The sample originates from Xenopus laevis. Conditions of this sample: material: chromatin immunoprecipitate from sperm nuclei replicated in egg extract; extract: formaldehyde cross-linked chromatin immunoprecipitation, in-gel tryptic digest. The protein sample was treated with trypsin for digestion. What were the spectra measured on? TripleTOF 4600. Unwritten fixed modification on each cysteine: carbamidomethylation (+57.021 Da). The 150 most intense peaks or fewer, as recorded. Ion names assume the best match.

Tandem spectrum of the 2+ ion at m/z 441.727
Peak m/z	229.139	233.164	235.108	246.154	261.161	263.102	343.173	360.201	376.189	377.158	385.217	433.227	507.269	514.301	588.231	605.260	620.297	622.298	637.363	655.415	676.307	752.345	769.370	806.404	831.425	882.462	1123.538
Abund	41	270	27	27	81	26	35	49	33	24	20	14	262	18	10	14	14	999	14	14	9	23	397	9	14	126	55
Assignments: 246.15 -> y2 | 360.20 -> y3 | 507.27 -> y4 | 622.30 -> y5 | 769.37 -> y6 | 261.16 -> b2 | 376.19 -> b3 | 343.17 -> y3-NH3 | 752.35 -> y6-NH3 | 233.16 -> a2 | 235.11 -> int. FD-CO | 263.10 -> int. FD
Match: LFDFNAR (0.99)
Species: Xenopus laevis
Residues the ladder does not order: A6-R7